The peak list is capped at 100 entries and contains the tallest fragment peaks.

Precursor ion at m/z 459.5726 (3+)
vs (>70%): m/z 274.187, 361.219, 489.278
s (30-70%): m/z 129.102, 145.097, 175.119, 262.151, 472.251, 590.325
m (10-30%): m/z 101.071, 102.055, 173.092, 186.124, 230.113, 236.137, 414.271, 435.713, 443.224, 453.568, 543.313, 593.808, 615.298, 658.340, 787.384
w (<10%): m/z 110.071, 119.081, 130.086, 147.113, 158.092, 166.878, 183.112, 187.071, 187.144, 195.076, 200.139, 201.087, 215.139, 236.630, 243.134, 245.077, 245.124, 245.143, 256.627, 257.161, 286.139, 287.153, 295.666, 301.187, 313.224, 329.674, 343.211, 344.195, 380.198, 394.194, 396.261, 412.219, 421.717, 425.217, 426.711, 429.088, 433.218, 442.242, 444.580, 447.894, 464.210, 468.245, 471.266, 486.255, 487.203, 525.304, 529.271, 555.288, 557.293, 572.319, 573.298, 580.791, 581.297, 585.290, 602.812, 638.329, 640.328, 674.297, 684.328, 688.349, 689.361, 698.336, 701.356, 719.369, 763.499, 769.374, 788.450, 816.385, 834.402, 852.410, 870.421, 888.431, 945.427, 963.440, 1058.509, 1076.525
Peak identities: 175.12 y(1), 262.15 y(2), 361.22 y(3), 489.28 y(4), 245.14 y(4)++, 590.33 y(5), 295.67 y(5)++, 719.37 y(6), 834.40 y(7), 963.44 y(8), 1076.53 y(9), 602.81 y(10)++, 638.33 y(11)++, 173.09 b(2), 301.19 b(3), 414.27 b(4), 543.31 b(5), 658.34 b(6), 329.67 b(6)++, 787.38 b(7), 394.19 b(7)++, 888.43 b(8), 158.09 y(1)-NH3, 245.12 y(2)-NH3, 343.21 y(3)-H2O, 344.20 y(3)-NH3, 471.27 y(4)-H2O, 472.25 y(4)-NH3, 236.14 y(4)-H2O++, 236.63 y(4)-NH3++, 572.32 y(5)-H2O, 573.30 y(5)-NH3, 287.15 y(5)-NH3++, 701.36 y(6)-H2O, 816.39 y(7)-H2O, 945.43 y(8)-H2O, 1058.51 y(9)-H2O, 593.81 y(10)-H2O++, 396.26 b(4)-H2O, 525.30 b(5)-H2O, 640.33 b(6)-H2O, 769.37 b(7)-H2O, 870.42 b(8)-H2O, 435.71 b(8)-H2O++, 145.10 a(2), 453.57 precursor-H2O+++, 200.14 int(AK), 215.14 int(IE-CO), 230.11 int(TQ), 243.13 int(IE), 245.08 int(ED), 313.22 int(AKI), 486.26 int(KIED), 487.20 int(IEDE), 101.07 imm Q, 102.06 imm E
Top hit: TAKIEDETQVSR
P(correct): 0.99
Elemental formula: C56H97N17O23
From protein: Mediator of RNA polymerase II transcription subunit 22 (MED22, Q15528)
Species: Homo sapiens

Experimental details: Biological source: Homo sapiens. Sample conditions: clinical group: histologically normal; time: fetal; material: ovary; extract: basic reversed-phase peptide fractionation; method: basic reversed-phase fractionation, LTQ Orbitrap Velos; fraction: 05. The proteins had been digested by trypsin. Fragmented by HCD.